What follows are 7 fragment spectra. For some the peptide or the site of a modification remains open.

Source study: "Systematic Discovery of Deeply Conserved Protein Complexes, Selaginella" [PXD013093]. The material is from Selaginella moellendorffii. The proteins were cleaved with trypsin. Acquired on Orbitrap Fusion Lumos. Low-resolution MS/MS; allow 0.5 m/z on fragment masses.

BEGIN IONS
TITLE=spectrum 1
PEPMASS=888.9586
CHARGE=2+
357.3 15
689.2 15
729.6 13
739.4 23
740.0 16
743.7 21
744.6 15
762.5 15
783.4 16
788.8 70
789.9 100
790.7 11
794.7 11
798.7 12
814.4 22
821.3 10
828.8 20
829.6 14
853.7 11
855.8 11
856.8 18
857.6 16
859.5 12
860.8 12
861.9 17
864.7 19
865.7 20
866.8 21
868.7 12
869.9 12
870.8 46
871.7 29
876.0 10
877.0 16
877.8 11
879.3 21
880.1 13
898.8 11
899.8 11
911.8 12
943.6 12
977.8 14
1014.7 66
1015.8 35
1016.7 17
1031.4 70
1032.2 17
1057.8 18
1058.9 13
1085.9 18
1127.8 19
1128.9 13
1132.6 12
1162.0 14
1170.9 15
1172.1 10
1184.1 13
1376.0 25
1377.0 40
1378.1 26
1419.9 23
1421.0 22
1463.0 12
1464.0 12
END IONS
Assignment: TVIGDYLGENDELPLK as its M+1 isotope
Conf.: low
Other candidates: none close
Labelled peaks: y3 357.3 | b7 762.5 | y14++ 788.8 | y7 828.8 | y9 1014.7 | y9 iso1 1015.8 | y10 1127.8 | y10 iso1 1128.9 | b13 1419.9 | b13 iso1 1421.0 | y13 1463.0 | y13 iso1 1464.0

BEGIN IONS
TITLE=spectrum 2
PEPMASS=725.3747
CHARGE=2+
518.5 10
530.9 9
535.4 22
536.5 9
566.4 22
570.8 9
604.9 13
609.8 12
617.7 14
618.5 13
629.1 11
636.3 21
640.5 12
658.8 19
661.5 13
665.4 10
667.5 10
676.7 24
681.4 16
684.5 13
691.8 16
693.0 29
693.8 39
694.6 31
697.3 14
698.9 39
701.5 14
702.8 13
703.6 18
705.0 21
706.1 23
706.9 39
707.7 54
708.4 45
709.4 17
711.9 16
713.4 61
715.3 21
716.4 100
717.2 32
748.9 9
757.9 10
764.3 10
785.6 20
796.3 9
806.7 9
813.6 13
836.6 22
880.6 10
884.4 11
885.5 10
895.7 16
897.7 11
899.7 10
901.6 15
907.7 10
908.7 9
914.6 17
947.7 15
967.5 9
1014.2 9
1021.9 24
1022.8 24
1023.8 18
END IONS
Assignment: DVNVNAAETPPPPK as its M+1 isotope
Conf.: high
Other candidates: none close
Labelled peaks: y5 535.4 | y5 iso1 536.5 | y6 636.3 | b7-NH3 or y13++ 667.5 | b7 684.5 | b8 813.6 | y8 836.6 | y9 907.7 | b9 914.6

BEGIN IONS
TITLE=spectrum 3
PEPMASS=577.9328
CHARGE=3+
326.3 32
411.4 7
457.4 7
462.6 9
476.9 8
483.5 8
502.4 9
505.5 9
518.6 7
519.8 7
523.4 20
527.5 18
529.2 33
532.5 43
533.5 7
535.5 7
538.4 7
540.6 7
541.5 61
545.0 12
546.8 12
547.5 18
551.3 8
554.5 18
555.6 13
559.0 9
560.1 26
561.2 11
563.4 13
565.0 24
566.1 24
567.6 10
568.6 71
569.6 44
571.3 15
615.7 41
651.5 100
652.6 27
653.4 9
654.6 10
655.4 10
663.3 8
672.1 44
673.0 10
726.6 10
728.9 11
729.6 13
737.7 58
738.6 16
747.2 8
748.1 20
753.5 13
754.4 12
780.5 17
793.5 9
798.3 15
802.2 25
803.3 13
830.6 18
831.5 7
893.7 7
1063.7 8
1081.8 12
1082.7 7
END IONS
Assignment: AGEMLTYAHDTQHEK as its M+1 isotope
Conf.: high
Other candidates: none close
Labelled peaks: y8++ 483.5 | b5 502.4 | y4 541.5 | y9++ 565.0 | y10++ 615.7 | y11++ 672.1 | y12++ 737.7 | y13++ 802.2 | y14++ 830.6

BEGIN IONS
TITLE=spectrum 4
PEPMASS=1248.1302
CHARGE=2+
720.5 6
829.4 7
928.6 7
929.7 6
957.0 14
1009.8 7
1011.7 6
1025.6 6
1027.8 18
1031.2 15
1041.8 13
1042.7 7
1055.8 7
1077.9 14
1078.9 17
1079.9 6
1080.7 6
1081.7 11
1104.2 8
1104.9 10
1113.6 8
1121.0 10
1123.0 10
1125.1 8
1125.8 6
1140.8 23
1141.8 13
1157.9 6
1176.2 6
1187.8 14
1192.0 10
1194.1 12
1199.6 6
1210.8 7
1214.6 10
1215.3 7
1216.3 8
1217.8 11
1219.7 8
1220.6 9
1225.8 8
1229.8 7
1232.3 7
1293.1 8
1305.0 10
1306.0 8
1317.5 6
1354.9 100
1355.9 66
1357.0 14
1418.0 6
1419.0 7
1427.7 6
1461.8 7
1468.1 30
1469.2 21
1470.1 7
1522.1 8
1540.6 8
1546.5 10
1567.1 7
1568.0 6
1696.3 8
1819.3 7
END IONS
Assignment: VVDDGIAEEVLPTTGYATAGVFNR as its M+1 isotope
Conf.: low
Other candidates: none close
Labelled peaks: b9 928.6 | b10-H2O 1009.8 | b10 1027.8 | y10 1055.8 | b11-H2O 1123.0 | b11 1140.8 | b11 iso1 1141.8 | b12-H2O 1219.7 | y13 1354.9 | y13 iso1 1355.9 | y14 1468.1 | y14 iso1 1469.2 | y15 1567.1 | y15 iso1 1568.0 | y16 1696.3

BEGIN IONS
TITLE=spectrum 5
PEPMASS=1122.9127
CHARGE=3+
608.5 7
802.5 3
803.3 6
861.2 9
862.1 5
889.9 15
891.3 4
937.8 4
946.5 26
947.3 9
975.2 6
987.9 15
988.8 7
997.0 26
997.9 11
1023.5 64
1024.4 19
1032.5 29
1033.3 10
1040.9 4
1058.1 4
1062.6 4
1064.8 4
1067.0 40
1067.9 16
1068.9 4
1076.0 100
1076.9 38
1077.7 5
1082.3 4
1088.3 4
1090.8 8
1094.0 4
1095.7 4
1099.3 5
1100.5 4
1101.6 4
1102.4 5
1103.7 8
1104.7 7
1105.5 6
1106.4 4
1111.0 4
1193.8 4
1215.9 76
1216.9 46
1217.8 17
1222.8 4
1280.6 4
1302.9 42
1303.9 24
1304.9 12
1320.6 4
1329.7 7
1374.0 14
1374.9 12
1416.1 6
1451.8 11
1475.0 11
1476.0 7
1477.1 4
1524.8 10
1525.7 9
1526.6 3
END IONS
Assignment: VEVHYVHDN[+0.9840]VGITSAVGLTASPPVDVTAAFGNK as its M+1 isotope
Conf.: fairly high
Other candidates: none close
Organism: Selaginella moellendorffii
Labelled peaks: y12++ 608.5 | b18++ 946.5 | b19++ 997.0 | b20++ 1032.5 | b21++ 1076.0 | b10 1193.8 | y12 1215.9 | y12 iso1 1216.9 | b25++ 1280.6 | y13 1302.9 | y13 iso1 1303.9 | y27++ 1320.6 | y14 1374.0 | y14 iso1 1374.9 | b28++ 1416.1 | y15 1475.0 | y15 iso1 1476.0 | b30++ 1524.8

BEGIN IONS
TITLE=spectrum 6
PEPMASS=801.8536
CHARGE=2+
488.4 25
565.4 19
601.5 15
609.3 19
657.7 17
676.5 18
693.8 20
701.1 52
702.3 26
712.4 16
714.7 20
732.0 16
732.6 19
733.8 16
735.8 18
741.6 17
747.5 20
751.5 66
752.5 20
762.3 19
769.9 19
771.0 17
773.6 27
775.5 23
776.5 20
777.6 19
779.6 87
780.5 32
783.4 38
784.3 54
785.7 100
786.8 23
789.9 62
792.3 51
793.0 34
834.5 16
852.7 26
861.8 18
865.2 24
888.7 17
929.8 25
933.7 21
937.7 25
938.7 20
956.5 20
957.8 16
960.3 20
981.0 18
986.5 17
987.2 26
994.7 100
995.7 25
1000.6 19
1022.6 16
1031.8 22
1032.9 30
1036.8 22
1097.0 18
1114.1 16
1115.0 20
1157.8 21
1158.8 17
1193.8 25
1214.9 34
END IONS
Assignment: N[+0.9840]SWGYGWGEGGYIR
Conf.: fairly high
Other candidates: none close
Labelled peaks: y5 565.4 | b5 609.3 | y6-H2O 676.5 | y12++ 701.1 | y7 751.5 | y7 iso1 752.5 | prec-H2O++ 793.0 | b7-H2O 834.5 | b7 852.7 | y8 937.7 | y9 994.7 | y9 iso1 995.7 | y10 1157.8 | y10 iso1 1158.8 | y11 1214.9

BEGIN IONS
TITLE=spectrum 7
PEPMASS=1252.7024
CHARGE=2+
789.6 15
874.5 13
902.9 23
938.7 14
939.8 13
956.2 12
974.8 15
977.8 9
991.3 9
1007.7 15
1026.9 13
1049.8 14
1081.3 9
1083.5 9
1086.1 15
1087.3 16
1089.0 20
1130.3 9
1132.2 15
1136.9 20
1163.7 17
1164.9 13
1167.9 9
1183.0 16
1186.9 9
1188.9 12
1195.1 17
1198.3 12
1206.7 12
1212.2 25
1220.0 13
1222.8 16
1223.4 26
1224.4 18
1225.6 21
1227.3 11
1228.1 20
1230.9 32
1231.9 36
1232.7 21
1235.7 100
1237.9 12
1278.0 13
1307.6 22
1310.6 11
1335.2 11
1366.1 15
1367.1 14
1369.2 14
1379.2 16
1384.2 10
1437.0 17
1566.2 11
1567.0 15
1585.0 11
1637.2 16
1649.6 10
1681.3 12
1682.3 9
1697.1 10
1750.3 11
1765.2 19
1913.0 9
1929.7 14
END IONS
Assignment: AVELLVELASLQTSFLTLDEAIK as its M+1 isotope
Conf.: fairly high
Other candidates: none close
Labelled peaks: y7 789.6 | y8 902.9 | b9 938.7 | b10-H2O 1007.7 | y9 1049.8 | y10 1136.9 | y11 1237.9 | y12 1366.1 | y12 iso1 1367.1 | b14-H2O 1437.0 | y14 1566.2 | b15-NH3 1585.0 | y15 1637.2 | b16-H2O 1697.1 | y16 1750.3